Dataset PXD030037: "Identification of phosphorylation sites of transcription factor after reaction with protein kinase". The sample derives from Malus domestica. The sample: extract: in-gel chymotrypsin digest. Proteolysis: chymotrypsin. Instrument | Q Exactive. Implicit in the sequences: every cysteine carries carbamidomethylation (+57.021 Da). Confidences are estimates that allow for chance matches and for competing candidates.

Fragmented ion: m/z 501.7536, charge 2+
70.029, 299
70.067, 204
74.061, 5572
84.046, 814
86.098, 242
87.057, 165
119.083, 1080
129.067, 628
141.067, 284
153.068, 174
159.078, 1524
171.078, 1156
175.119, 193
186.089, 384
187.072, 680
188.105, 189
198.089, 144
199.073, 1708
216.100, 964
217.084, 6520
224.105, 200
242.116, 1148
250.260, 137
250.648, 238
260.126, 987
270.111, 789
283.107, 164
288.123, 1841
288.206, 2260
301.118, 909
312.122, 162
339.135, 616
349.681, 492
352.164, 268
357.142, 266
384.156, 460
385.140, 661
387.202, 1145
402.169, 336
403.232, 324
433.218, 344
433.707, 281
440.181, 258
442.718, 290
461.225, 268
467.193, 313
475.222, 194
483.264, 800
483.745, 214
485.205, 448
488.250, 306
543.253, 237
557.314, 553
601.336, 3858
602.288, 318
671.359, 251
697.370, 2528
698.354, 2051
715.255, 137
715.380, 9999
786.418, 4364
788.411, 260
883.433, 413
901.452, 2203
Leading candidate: TN[+0.9840]ANTPDRL [secure]
Theoretical neutral mass: 1001.4778 Da; Mass error: +14.8 ppm; Share of listed intensity explained: 81%; Order not shown by the fragments: R8-L9
Peak annotations: y2 = 288.206, y3 = 403.232, y4^2+ = 250.648, y5 = 601.336, y6 = 715.380, y7 = 786.418, y8 = 901.452, b2 = 217.084, b3 = 288.123, b4 = 402.169, y4-17 = 483.264, y6-18 = 697.370, y6-17 = 698.354, y6-17^2+ = 349.681, y8-18 = 883.433, y8-17^2+ = 442.718, b2-18 = 199.073, b3-18 = 270.111, b4-18 = 384.156, b4-17 = 385.140, b5-18 = 485.205, a1 = 74.061, a3 = 260.126, int. N[+0.9840]A-28 = 159.078, int. AN = 186.089, int. N[+0.9840]A = 187.072, int. NT-28 = 188.105, int. NT-18 = 198.089, int. NT = 216.100, int. N[+0.9840]AN = 301.118, immonium P = 70.067, immonium L/I = 86.098, immonium N = 87.057